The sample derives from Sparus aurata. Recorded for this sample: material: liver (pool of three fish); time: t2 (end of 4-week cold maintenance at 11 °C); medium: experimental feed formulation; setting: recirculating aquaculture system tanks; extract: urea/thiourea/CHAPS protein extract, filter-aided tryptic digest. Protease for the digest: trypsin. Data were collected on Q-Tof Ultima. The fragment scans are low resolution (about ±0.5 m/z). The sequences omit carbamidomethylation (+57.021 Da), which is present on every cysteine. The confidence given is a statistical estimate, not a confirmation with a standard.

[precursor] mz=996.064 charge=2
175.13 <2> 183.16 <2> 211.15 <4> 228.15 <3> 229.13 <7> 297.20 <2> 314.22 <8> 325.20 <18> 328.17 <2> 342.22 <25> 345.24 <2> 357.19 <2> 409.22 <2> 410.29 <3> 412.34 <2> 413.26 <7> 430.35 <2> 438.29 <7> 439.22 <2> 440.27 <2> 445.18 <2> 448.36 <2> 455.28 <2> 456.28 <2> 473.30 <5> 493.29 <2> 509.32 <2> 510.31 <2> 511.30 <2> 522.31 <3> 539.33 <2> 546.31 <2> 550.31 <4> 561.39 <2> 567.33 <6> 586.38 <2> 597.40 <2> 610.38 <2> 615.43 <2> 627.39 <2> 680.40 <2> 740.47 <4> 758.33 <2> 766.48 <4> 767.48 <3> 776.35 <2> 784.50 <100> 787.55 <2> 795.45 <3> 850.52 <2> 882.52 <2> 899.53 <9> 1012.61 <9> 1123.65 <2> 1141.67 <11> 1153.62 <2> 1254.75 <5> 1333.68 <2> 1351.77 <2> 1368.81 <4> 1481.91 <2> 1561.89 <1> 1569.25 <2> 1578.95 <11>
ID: (+27.99)-SLLAPLNLEIDPTIQAVR (prob. 0.90)
Modifications: formylation on the N-terminus
Formula: C89H151N23O28
Calculated monoisotopic mass: 1990.1099 Da
Share of listed intensity explained: 72%
Cleavages seen: 14 of 17
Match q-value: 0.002
Residues the ladder does not order: S1-L2, P12-T13, A16-V17
Ion assignments:
175.13	y1
211.15	b2-H2O
229.13	b2
314.22	a3
325.20	b3-NH3
342.22	b3
345.24	y3
413.26	b4
455.28	y4-H2O
473.30	y4
586.38	y5
766.48	y7-H2O
784.50	y7
850.52	b8
882.52	y8-NH3
899.53	y8
1012.61	y9
1123.65	y10-H2O
1141.67	y10
1254.75	y11
1351.77	y12-NH3
1368.81	y12
1481.91	y13
1578.95	y14